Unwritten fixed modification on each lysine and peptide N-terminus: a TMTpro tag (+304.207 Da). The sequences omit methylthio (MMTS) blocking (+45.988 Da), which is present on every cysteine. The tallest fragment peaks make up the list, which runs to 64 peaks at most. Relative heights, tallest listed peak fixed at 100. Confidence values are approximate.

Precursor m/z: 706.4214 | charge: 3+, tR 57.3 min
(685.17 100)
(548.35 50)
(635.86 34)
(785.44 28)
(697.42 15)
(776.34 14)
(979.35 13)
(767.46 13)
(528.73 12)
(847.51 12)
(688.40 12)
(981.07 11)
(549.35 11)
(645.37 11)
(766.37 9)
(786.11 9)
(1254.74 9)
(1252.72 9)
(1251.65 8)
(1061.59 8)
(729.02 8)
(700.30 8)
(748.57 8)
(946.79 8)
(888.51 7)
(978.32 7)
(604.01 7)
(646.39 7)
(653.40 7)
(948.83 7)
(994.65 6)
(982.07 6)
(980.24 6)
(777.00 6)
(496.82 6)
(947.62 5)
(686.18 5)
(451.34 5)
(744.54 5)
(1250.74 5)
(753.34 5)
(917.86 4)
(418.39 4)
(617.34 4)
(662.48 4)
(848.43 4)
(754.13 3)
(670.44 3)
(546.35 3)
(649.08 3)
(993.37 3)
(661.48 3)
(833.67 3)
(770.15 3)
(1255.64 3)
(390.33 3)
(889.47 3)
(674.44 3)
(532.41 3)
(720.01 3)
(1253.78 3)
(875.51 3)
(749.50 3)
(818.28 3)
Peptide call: M[Oxidation]KGDVDVSLPK [secure, 99%]
Modifications: oxidation on M1
Molecular formula: C75[13C]21H164N16[15N]6O27S
Calculated monoisotopic mass: 2116.2384 Da
Precursor mass error: +1.9 ppm
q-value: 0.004
Protein match: Neuroblast differentiation-associated protein AHNAK (AHNAK, Q09666)
Protein's organism: Homo sapiens
Order taken from the database: G3-D4, V5-D6
Fragment assignments:
(685.17 100) [b7^2]
(548.35 50) [y2]
(635.86 34) [b6^2]
(785.44 28) [b9^2]
(697.42 15) [?]
(776.34 14) [b9-H2O^2]
(979.35 13) [?]
(767.46 13) [?]
(528.73 12) [b4^2]
(847.51 12) [y5]
(688.40 12) [?]
(981.07 11) [?]
(549.35 11) [y2 isotope]
(645.37 11) [?]
(766.37 9) [?]
(786.11 9) [?]
(1254.74 9) [?]
(1252.72 9) [b6-H2O]
(1251.65 8) [?]
(1061.59 8) [y7]
(729.02 8) [b8^2]
(700.30 8) [?]
(748.57 8) [y4]
(946.79 8) [?]
(888.51 7) [?]
(978.32 7) [?]
(604.01 7) [?]
(646.39 7) [?]
(653.40 7) [?]
(948.83 7) [?]
(994.65 6) [?]
(982.07 6) [?]
(980.24 6) [?]
(777.00 6) [?]
(496.82 6) [?]
(947.62 5) [?]
(686.18 5) [?]
(451.34 5) [y1]
(744.54 5) [?]
(1250.74 5) [?]
(753.34 5) [?]
(917.86 4) [?]
(418.39 4) [?]
(617.34 4) [y9^2]
(662.48 4) [?]
(848.43 4) [y5 isotope]
(754.13 3) [?]
(670.44 3) [?]
(546.35 3) [?]
(649.08 3) [?]
(993.37 3) [?]
(661.48 3) [y3]
(833.67 3) [y10^2]
(770.15 3) [?]
(1255.64 3) [?]
(390.33 3) [?]
(889.47 3) [?]
(674.44 3) [?]
(532.41 3) [?]
(720.01 3) [?]
(1253.78 3) [b6-H2O isotope]
(875.51 3) [?]
(749.50 3) [y4 isotope]
(818.28 3) [?]

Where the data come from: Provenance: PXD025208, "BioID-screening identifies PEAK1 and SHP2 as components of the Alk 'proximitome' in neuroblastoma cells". Origin (species): Homo sapiens. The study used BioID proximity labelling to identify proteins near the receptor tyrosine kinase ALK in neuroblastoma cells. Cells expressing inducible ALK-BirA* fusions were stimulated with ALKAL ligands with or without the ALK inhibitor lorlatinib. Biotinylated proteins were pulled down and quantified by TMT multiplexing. Streptavidin pull-down of biotinylated proteins, on-bead LysC/trypsin digestion, TMTpro 16-plex labelling, high-pH reversed-phase fractionation into 5 fractions; nanoLC C18 on Orbitrap Fusion Lumos, SPS-MS3 reporter quantitation. Sample details: strain: neuroblastoma cell line expressing inducible ALK-BirA*; material: cells; extract: streptavidin pull-down of biotinylated proteins. Peptides were generated by digestion with trypsin. MS instrument: Orbitrap Fusion Lumos | fragmentation: CID. Fragments were measured at unit resolution, so match them within 0.5 m/z.